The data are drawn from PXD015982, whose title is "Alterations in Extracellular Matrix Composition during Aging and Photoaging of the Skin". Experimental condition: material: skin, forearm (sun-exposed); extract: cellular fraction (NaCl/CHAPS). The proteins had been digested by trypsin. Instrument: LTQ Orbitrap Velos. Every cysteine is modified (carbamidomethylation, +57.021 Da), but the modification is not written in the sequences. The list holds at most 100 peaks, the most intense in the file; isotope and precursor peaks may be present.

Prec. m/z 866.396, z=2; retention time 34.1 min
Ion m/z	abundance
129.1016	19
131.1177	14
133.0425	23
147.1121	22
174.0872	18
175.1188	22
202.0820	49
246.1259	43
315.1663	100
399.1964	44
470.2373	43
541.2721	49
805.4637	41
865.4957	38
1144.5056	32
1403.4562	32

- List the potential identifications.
  NSLCIENSCIAAHDK 99%

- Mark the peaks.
  147.1121: y1 | 399.1964: y3 | 470.2373: y4 | 541.2721: y5 | 1144.5056: y10 | 202.0820: b2 | 315.1663: b3 | 129.1016: y1-H2O | 174.0872: a2 | 133.0425: imm(C(cam))

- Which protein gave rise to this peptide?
  Transforming growth factor-beta-induced protein ig-h3 (TGFBI, Q15582), residues 470 to 484.